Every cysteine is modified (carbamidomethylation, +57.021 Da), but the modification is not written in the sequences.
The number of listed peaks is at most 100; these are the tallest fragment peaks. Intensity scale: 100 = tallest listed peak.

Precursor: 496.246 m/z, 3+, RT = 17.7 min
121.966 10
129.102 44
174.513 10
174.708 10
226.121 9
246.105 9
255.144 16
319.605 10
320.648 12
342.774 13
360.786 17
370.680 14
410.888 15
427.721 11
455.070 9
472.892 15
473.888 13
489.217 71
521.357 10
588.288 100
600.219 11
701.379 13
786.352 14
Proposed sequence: KANCPNTLVGCPR
Probability: 0.90
Runners-up: none
Elemental formula: C60H103N21O19S2
Intensity explained: 47%
Protein match: Serine protease inhibitor Kazal-type 1-like (Spink1l, P09656)
Protein positions: 29-41
Observed mass: 1485.716 Da
Residues whose order the peaks leave open: K1-T7, G10-R13
Labelled peaks: y(4) = 489.217; y(5) = 588.288; y(6) = 701.379; b(7) = 786.352; y(2)-NH3 = 255.144

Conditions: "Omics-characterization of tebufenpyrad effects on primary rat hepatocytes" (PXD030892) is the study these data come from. Sample organism: Rattus norvegicus. The sample: treatment: vehicle (DMSO); dose: 0 µM (1% DMSO); time: 24 h. The enzyme used for digestion was trypsin. Data acquired on Q Exactive.